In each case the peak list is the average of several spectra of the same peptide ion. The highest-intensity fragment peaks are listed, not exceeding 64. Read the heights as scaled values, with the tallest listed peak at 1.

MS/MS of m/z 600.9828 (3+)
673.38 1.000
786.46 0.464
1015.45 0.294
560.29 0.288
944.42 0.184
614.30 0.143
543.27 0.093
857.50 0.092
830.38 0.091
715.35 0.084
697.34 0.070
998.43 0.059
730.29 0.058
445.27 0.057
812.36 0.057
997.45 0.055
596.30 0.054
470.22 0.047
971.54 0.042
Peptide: TAIEQATDNAILDQLGK
Chance of being right: 99%
Alternative assignments: none
Modifications: none
Cleavages seen: 9 of 16
Order not shown by the fragments: T1-Q5, Q14-K17
Marked peaks: y4 445.27 | b5 543.27 | y5 560.29 | b6-H2O 596.30 | b6 614.30 | y6 673.38 | b7-H2O 697.34 | b7 715.35 | y7 786.46 | b8-H2O 812.36 | b8 830.38 | y8 857.50 | b9 944.42 | y9 971.54 | b10-H2O 997.45 | b10-NH3 998.43 | b10 1015.45

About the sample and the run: This sample is of Zea mays origin. Fragmentation mode: CID.